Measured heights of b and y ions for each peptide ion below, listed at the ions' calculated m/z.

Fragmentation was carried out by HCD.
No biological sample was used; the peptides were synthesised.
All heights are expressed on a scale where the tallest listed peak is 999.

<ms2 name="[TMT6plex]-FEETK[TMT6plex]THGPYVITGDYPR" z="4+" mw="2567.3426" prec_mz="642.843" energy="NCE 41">
<peaks>
  <p mz="597.84" intensity="999" ion="b6^2"/>
  <p mz="435.24" intensity="899" ion="y3"/>
  <p mz="708.33" intensity="769" ion="y6"/>
  <p mz="666.37" intensity="609" ion="b7^2"/>
  <p mz="821.42" intensity="589" ion="y7"/>
  <p mz="547.32" intensity="579" ion="b5^2"/>
  <p mz="694.88" intensity="559" ion="b8^2"/>
  <p mz="463.59" intensity="430" ion="b8^3"/>
  <p mz="920.48" intensity="320" ion="y8"/>
  <p mz="607.28" intensity="310" ion="y5"/>
  <p mz="175.12" intensity="230" ion="y1"/>
  <p mz="550.30" intensity="160" ion="b10^3"/>
  <p mz="272.17" intensity="150" ion="y2"/>
  <p mz="444.58" intensity="150" ion="b7^3"/>
  <p mz="506.28" intensity="150" ion="b2"/>
  <p mz="1083.55" intensity="140" ion="y9"/>
  <p mz="824.94" intensity="130" ion="b10^2"/>
  <p mz="635.32" intensity="120" ion="b3"/>
  <p mz="1180.60" intensity="80" ion="y10"/>
  <p mz="495.94" intensity="70" ion="b9^3"/>
  <p mz="736.37" intensity="60" ion="b4"/>
  <p mz="377.24" intensity="50" ion="b1"/>
  <p mz="1093.63" intensity="30" ion="b5"/>
  <p mz="1237.62" intensity="30" ion="y11"/>
</peaks>
</ms2>

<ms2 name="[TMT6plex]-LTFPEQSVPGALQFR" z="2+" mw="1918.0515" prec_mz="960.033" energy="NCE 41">
<peaks>
  <p mz="444.30" intensity="999" ion="b2"/>
  <p mz="343.25" intensity="939" ion="b1"/>
  <p mz="788.44" intensity="629" ion="y7"/>
  <p mz="591.37" intensity="549" ion="b3"/>
  <p mz="1328.70" intensity="480" ion="y12"/>
  <p mz="175.12" intensity="340" ion="y1"/>
  <p mz="1102.60" intensity="200" ion="y10"/>
  <p mz="817.47" intensity="170" ion="b5"/>
  <p mz="1032.56" intensity="160" ion="b7"/>
  <p mz="974.54" intensity="150" ion="y9"/>
  <p mz="945.52" intensity="130" ion="b6"/>
  <p mz="887.51" intensity="120" ion="y8"/>
  <p mz="322.19" intensity="100" ion="y2"/>
  <p mz="450.25" intensity="100" ion="y3"/>
  <p mz="1475.76" intensity="100" ion="y13"/>
  <p mz="1576.81" intensity="100" ion="y14"/>
  <p mz="634.37" intensity="60" ion="y5"/>
  <p mz="1231.64" intensity="60" ion="y11"/>
  <p mz="691.39" intensity="50" ion="y6"/>
  <p mz="1131.62" intensity="50" ion="b8"/>
  <p mz="688.42" intensity="20" ion="b4"/>
  <p mz="738.39" intensity="10" ion="y13^2"/>
</peaks>
</ms2>

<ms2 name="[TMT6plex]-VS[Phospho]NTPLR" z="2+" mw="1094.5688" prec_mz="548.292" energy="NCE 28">
<peaks>
  <p mz="385.26" intensity="999" ion="y3"/>
  <p mz="175.12" intensity="959" ion="y1"/>
  <p mz="600.35" intensity="529" ion="y5"/>
  <p mz="486.30" intensity="330" ion="y4"/>
  <p mz="496.24" intensity="250" ion="b2"/>
  <p mz="711.33" intensity="230" ion="b4"/>
  <p mz="329.24" intensity="220" ion="b1"/>
  <p mz="921.46" intensity="180" ion="b6"/>
  <p mz="610.28" intensity="50" ion="b3"/>
  <p mz="288.20" intensity="30" ion="y2"/>
  <p mz="767.34" intensity="30" ion="y6"/>
</peaks>
</ms2>

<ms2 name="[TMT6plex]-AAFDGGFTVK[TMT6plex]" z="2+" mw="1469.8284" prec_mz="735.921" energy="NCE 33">
<peaks>
  <p mz="634.34" intensity="999" ion="b4"/>
  <p mz="376.28" intensity="749" ion="y1"/>
  <p mz="837.50" intensity="699" ion="y6"/>
  <p mz="301.21" intensity="509" ion="b1"/>
  <p mz="372.24" intensity="480" ion="b2"/>
  <p mz="519.31" intensity="230" ion="b3"/>
  <p mz="576.39" intensity="220" ion="y3"/>
  <p mz="475.34" intensity="210" ion="y2"/>
  <p mz="952.53" intensity="180" ion="y7"/>
  <p mz="1099.60" intensity="160" ion="y8"/>
  <p mz="1170.64" intensity="160" ion="y9"/>
  <p mz="996.50" intensity="130" ion="b8"/>
  <p mz="748.38" intensity="120" ion="b6"/>
  <p mz="895.45" intensity="120" ion="b7"/>
  <p mz="1095.57" intensity="100" ion="b9"/>
  <p mz="780.48" intensity="90" ion="y5"/>
  <p mz="691.36" intensity="80" ion="b5"/>
  <p mz="723.46" intensity="80" ion="y4"/>
</peaks>
</ms2>

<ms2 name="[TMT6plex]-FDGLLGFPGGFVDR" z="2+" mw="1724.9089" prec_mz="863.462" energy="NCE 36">
<peaks>
  <p mz="175.12" intensity="999" ion="y1"/>
  <p mz="492.27" intensity="969" ion="b2"/>
  <p mz="1234.66" intensity="899" ion="y12"/>
  <p mz="832.48" intensity="699" ion="b6"/>
  <p mz="662.37" intensity="599" ion="b4"/>
  <p mz="979.55" intensity="599" ion="b7"/>
  <p mz="951.47" intensity="509" ion="y9"/>
  <p mz="747.38" intensity="460" ion="y7"/>
  <p mz="775.46" intensity="420" ion="b5"/>
  <p mz="549.29" intensity="350" ion="b3"/>
  <p mz="1064.55" intensity="340" ion="y10"/>
  <p mz="1349.68" intensity="270" ion="y13"/>
  <p mz="377.24" intensity="260" ion="b1"/>
  <p mz="1551.80" intensity="170" ion="b13"/>
  <p mz="894.45" intensity="120" ion="y8"/>
  <p mz="1190.64" intensity="90" ion="b10"/>
  <p mz="1177.64" intensity="80" ion="y11"/>
  <p mz="290.15" intensity="50" ion="y2"/>
  <p mz="593.30" intensity="50" ion="y5"/>
  <p mz="389.21" intensity="40" ion="y3"/>
  <p mz="650.33" intensity="40" ion="y6"/>
  <p mz="536.28" intensity="30" ion="y4"/>
  <p mz="1133.62" intensity="30" ion="b9"/>
  <p mz="1436.78" intensity="10" ion="b12"/>
</peaks>
</ms2>